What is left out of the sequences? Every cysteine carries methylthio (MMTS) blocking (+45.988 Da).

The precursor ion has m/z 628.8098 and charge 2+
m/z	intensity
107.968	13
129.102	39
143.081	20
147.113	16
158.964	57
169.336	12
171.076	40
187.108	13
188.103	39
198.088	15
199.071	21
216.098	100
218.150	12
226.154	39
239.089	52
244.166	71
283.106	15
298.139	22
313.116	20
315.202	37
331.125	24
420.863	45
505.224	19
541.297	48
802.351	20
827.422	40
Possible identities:
* NTDVAQSPEAPK [very strong]
Monoisotopic mass: 1255.6044 Da | Error: +0.5 ppm | Explained intensity: 62% | Cleavages seen: 7 of 11 | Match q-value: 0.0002 | Source protein: Ribosome-binding protein 1 (RRBP1, Q9P2E9) | Neutral mass: 1255.605 Da
Ions assigned: 129.102 y1-H2O, 147.113 y1, 188.103 a2, 198.088 b2-H2O, 199.071 b2-NH3, 216.098 b2, 226.154 y2-H2O, 244.166 y2, 298.139 PEA internal, 313.116 b3-H2O, 315.202 y3, 331.125 b3, 541.297 y5, 827.422 y8

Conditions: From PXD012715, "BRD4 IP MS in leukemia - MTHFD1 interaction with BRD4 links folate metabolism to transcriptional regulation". The origin of the sample is Homo sapiens. The sample: strain: MV4-11; material: nuclear extract of leukemia cells; treatment: anti-BRD4 pull-down; extract: BRD4 immunopurification, on-bead digest. Proteins were proteolysed with trypsin. Mass spectrometer: Q Exactive. Fragmentation method: HCD.